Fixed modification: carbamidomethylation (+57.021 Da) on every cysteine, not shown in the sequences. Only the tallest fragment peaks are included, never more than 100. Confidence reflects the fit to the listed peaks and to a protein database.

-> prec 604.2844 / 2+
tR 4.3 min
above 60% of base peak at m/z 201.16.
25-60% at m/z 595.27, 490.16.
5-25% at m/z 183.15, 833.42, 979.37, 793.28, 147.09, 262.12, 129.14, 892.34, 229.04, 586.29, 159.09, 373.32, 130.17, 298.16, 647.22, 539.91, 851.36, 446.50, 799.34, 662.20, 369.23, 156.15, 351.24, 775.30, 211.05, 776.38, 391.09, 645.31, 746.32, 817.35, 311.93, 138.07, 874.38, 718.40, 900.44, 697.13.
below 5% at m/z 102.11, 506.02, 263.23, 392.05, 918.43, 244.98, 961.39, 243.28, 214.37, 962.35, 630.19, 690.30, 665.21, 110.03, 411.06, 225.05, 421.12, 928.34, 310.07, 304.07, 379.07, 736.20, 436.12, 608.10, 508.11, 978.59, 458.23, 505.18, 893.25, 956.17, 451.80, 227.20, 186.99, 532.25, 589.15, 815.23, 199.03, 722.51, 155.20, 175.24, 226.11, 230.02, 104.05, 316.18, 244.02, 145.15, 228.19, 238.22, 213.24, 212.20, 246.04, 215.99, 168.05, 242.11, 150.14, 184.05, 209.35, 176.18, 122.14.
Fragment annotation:
147.09 y1 +K
262.12 y2 +D
391.09 y3 +E
662.20 y5 +RD
793.28 y6 +M
892.34 y7 +V
446.50 y7^2
979.37 y8 +S
490.16 y8^2
539.91 y9^2 +V
229.04 b2 +EV
817.35 b7
645.31 y5-17
775.30 y6-18
874.38 y7-18
961.39 y8-18
211.05 b2-18
298.16 b3-18
799.34 b7-18
928.34 b8-18
201.16 a2
595.27 parent-18^2
893.25 y7 M+1
Matches: {"EVSVMRDEDK": "confident, 99%"}
Error: -0.7 ppm | Matched intensity: 52% | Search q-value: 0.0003 | Neutral mass: 1206.554 Da

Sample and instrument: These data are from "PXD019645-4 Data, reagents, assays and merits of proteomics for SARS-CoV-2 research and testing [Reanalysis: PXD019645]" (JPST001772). For digestion, trypsin was used. The measurements were made on Orbitrap Fusion Lumos. Low-resolution MS/MS; allow 0.5 m/z on fragment masses.